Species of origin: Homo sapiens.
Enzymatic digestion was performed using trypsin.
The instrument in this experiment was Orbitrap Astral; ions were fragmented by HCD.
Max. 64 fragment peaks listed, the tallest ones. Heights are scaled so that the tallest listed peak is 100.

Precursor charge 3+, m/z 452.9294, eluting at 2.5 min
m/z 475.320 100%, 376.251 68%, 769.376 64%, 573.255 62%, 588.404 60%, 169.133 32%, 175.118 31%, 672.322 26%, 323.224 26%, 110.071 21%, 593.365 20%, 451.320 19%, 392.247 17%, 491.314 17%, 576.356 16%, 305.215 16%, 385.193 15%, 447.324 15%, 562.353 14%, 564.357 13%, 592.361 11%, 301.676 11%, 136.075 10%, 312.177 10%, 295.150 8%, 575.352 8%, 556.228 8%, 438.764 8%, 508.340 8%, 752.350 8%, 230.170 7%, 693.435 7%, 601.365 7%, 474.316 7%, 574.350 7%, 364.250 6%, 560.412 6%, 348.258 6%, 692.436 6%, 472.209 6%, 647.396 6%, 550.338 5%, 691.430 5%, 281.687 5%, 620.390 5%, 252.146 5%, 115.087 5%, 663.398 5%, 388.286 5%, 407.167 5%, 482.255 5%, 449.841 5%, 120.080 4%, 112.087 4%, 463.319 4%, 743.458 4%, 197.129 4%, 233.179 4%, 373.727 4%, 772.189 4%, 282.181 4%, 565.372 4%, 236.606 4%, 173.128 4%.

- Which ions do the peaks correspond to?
  H immonium (110.071); R-NH3 immonium (112.087); PV-CO internal (169.133); y(1) (175.118); PV internal (197.129); y(3)^2+ (236.606); y(2)-NH3 (295.150); cleaved tag (305.215); y(2) (312.177); a(1) (348.258); b(1) (376.251); y(6)^2+ (385.193); a(2) (447.324); y(3) (472.209); b(2) (475.320); y(4)-NH3 (556.228); a(3) (560.412); y(4) (573.255); b(3) (588.404); y(5) (672.322); y(6)-NH3 (752.350); y(6) (769.376)

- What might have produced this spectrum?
    [TMTpro]-AVLPVTC[Carbamidomethyl]HR (prob. 0.99)

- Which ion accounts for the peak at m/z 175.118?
  The ion observed at m/z 175.118 is y(1). It represents the last residue (R), charge 1+.

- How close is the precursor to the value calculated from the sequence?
  We calculate m/z 452.9296, so the error is -0.3 ppm.